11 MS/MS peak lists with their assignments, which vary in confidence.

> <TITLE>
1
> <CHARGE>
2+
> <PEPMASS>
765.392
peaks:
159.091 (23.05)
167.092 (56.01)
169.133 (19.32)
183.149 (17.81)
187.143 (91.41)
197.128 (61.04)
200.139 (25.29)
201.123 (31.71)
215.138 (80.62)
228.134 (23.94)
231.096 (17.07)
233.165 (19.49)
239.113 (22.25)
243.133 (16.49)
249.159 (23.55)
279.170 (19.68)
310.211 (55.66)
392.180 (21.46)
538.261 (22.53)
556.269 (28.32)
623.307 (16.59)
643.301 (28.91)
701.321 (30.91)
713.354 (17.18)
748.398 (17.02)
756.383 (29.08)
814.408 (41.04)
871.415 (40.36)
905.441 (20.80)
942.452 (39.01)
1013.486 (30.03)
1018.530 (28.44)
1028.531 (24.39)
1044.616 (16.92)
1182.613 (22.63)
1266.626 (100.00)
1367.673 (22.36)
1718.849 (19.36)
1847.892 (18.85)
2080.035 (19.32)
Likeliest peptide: none found
Precursor neutral mass: 1528.769 Da

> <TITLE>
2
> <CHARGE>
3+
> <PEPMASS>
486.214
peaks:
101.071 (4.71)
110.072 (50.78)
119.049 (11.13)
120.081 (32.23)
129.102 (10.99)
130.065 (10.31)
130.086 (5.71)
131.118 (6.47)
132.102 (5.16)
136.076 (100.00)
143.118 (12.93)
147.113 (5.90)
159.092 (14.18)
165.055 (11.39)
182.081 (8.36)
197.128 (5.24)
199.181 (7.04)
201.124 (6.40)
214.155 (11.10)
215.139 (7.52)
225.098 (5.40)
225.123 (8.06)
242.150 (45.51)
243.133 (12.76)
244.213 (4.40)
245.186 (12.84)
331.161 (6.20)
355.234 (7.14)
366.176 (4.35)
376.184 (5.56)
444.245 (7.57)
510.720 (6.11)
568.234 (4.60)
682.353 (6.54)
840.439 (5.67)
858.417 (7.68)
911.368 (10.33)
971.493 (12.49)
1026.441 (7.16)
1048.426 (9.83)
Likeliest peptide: YSHDFNFHINY
Assignment confidence: 0.60
Precursor neutral mass: 1455.620 Da
Peak identities: immonium H (110.072) | immonium F (120.081) | immonium Y (136.076) | y1 (182.081) | internal-SH (225.098) | b7 (911.368) | b8 (1048.426)

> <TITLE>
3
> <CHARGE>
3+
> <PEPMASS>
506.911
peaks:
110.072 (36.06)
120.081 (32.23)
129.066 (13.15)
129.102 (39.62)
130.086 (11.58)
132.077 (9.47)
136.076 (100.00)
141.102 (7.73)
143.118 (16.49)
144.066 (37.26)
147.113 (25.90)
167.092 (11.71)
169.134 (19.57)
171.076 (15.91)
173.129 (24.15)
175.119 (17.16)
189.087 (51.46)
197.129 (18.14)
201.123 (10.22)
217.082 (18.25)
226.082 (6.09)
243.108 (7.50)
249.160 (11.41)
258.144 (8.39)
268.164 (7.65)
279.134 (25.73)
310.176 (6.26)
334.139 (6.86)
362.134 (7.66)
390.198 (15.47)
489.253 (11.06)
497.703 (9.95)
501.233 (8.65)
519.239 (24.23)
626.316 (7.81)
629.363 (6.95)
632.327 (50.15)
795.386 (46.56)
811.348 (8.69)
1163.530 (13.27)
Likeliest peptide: NQLH(+57.02)DEVHQWR
Assignment confidence: 0.25
Alternative assignments: NQLHDE(+57.02)VHQWR 0.05; NQLHD(+57.02)EVHQWR 0.05
Precursor neutral mass: 1517.711 Da
Peak identities, assuming the first: immonium H (110.072) | y1 (175.119) | b2-NH3 (226.082) | b2 (243.108) | y3 (489.253) | parent-NH3+++ (501.233) | y4 (626.316) | y8 (1163.530)

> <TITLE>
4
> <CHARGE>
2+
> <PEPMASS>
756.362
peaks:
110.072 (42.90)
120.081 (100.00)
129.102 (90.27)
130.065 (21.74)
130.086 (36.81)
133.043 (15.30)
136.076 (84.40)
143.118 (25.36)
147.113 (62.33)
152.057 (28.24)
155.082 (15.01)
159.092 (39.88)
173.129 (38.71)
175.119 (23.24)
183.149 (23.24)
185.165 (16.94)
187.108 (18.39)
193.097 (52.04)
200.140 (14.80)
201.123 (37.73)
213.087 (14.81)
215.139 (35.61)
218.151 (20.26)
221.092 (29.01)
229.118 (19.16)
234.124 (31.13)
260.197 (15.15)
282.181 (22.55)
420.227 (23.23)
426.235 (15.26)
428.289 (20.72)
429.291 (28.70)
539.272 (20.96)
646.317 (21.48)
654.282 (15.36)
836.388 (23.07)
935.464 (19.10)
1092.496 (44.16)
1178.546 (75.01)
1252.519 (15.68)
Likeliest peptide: GYLGPEQLPDC(+57.02)LK and a sodium ion in place of a proton (+21.982 Da), position not fixed by the fragments
Assignment confidence: 0.40
Precursor neutral mass: 1510.709 Da
Peak identities: y1-H2O (129.102) | y1-NH3 (130.086) | immonium C(cam) (133.043) | immonium Y (136.076) | y1 (147.113) | a2 (193.097) | b2 (221.092) | y2 (260.197) | y3 (420.227) | y11++ (646.317) | b10 (1092.496) | y10 (1178.546) | b11 (1252.519)

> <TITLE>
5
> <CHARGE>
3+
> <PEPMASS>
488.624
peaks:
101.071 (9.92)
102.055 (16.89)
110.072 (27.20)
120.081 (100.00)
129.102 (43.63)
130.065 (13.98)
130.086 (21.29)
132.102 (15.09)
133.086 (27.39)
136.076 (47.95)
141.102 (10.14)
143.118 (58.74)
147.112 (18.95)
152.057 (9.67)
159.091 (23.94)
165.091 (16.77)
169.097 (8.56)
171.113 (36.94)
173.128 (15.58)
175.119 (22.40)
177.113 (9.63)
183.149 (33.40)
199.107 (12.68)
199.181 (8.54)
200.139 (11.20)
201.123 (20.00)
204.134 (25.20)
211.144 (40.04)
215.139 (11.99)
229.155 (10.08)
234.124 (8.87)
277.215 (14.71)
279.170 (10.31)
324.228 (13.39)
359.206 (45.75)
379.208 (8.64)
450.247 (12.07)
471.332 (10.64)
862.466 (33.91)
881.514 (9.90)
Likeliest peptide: LGIEGLSLH(+57.02)NILK
Assignment confidence: 0.35
Precursor neutral mass: 1462.850 Da
Peak identities: immonium E (102.055) | immonium H (110.072) | y1-H2O (129.102) | y1-NH3 (130.086) | a2 (143.118) | y1 (147.112) | b2 (171.113) | y7 (881.514)

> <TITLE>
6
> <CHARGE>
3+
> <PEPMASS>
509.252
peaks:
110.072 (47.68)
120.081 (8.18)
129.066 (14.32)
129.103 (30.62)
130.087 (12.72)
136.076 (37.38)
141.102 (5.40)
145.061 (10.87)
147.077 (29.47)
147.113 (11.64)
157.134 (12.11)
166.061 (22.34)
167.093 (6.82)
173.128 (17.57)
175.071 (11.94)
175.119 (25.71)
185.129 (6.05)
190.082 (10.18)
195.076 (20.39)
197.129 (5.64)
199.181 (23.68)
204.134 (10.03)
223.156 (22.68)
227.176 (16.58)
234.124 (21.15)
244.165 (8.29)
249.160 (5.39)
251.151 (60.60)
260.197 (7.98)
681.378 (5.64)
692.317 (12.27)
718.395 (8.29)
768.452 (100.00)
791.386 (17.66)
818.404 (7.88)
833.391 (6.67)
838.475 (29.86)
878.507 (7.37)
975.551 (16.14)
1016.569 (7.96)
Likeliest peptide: SSSALHITDC(+57.02)H(+57.02)LK
Assignment confidence: 0.20
Alternative assignments: SSSALH(+57.02)ITDC(+57.02)HLK 0.10; LHMPMNRNNRDK 0.10
Precursor neutral mass: 1524.734 Da
Peak identities, assuming the first: immonium H (110.072) | y1-H2O (129.103) | y1-NH3 (130.087) | a2 (147.077) | y1 (147.113) | b2 (175.071) | y2 (260.197)

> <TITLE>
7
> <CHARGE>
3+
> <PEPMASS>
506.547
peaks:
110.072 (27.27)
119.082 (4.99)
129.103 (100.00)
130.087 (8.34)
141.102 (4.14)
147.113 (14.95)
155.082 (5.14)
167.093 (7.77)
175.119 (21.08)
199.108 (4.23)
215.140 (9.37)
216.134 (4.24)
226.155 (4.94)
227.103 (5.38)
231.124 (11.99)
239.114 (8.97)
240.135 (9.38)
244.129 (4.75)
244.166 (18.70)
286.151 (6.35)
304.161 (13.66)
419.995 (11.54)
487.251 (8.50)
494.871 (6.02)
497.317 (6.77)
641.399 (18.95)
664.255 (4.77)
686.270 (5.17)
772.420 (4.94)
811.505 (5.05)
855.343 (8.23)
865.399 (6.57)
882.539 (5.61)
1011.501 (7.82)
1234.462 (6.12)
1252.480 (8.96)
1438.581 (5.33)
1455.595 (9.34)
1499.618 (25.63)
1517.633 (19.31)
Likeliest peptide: KHHLDGETEEER, carrying a calcium ion in place of two protons (+37.947 Da) at an undetermined site
Assignment confidence: 0.40
Precursor neutral mass: 1516.619 Da
Peak identities: immonium H (110.072) | y1 (175.119) | y2-H2O (286.151) | y2 (304.161) | y11-H2O++ (686.270) | b7 (855.343) | y10-H2O (1234.462) | y10 (1252.480) | parent (1517.633)

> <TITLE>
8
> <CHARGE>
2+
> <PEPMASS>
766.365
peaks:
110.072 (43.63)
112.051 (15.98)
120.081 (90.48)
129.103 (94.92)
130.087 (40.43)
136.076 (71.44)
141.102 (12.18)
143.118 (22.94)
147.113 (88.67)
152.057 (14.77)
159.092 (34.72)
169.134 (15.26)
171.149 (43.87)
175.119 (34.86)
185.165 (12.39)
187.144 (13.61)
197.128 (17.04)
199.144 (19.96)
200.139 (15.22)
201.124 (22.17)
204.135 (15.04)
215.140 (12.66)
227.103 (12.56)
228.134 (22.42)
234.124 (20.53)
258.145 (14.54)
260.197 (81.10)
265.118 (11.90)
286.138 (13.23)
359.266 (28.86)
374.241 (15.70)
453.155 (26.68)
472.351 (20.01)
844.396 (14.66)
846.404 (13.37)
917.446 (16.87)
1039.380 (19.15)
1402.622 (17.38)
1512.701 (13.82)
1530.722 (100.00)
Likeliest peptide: unassigned
Precursor neutral mass: 1530.715 Da

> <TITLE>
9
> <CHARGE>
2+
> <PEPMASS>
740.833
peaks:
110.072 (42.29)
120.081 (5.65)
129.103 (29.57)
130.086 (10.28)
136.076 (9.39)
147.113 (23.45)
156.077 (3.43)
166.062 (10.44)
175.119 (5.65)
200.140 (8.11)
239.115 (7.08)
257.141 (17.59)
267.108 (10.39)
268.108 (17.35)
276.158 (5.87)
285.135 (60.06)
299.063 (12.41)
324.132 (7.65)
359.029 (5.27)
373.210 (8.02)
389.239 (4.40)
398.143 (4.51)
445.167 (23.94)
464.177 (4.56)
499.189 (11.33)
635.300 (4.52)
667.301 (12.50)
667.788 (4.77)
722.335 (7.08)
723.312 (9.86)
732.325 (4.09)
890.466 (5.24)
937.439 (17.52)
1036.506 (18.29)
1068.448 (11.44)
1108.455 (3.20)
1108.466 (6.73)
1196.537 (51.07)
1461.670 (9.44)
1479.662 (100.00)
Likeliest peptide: not identified
Precursor neutral mass: 1479.651 Da

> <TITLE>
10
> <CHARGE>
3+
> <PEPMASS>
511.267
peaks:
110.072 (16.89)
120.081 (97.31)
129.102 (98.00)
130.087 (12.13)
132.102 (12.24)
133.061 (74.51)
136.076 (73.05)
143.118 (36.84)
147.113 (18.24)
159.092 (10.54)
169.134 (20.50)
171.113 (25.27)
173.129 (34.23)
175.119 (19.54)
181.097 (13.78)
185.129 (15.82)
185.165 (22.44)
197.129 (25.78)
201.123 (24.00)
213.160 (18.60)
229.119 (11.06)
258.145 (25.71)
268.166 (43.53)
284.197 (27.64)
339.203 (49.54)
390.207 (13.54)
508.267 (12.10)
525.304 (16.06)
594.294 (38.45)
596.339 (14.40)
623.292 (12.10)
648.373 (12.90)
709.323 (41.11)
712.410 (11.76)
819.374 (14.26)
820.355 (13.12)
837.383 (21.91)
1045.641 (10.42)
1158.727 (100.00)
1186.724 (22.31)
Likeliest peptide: (+57.02)-VTPVAAVQDGFTNR
Assignment confidence: 0.60
Precursor neutral mass: 1530.779 Da
Peak identities: immonium F (120.081) | a1 (129.102) | y1 (175.119) | b2 (258.145) | internal-PVA (268.166) | internal-PVAA (339.203) | y3 (390.207) | b5 (525.304) | y5 (594.294) | b6 (596.339) | y6 (709.323) | y7-H2O (819.374) | y7-NH3 (820.355) | y7 (837.383)

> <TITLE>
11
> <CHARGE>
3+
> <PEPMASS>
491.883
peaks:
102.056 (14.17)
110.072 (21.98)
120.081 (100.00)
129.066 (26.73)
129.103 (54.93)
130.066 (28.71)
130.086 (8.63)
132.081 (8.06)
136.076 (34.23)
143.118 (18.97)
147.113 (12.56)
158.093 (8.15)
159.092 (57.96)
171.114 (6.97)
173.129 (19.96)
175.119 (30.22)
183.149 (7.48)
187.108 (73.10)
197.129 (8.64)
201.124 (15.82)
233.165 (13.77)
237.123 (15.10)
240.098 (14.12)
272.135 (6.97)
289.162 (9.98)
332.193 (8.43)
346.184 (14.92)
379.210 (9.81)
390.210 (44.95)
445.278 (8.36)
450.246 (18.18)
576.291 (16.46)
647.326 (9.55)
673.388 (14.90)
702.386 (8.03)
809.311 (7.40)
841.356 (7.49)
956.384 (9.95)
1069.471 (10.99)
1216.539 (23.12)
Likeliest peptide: EQFLDGDAWTNR, carrying a sodium ion in place of a proton (+21.982 Da) at an undetermined site
Assignment confidence: 0.90
Precursor neutral mass: 1472.627 Da
Peak identities: a1 (102.056) | immonium F (120.081) | y1-NH3 (158.093) | immonium W (159.092) | y1 (175.119) | b2-H2O (240.098) | y2-NH3 (272.135) | y2 (289.162) | y3 (390.210) | y4 (576.291) | y5 (647.326) | b7-H2O (809.311) | y8 (956.384) | y9 (1069.471) | y10 (1216.539)

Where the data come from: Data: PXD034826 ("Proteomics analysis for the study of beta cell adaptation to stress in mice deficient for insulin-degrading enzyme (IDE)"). The analysed material came from Mus musculus. Islets (~100 per mouse) lysed in RIPA, ethanol-precipitated, reduced/alkylated (TCEP/CAA), trypsin digested; nanoLC on 50 cm C18 column, 180 min gradient, Q Exactive Plus, top-10 data-dependent HCD, triplicate injections. The proteins had been digested by trypsin. Note that fragments of known charge are reported as if singly charged.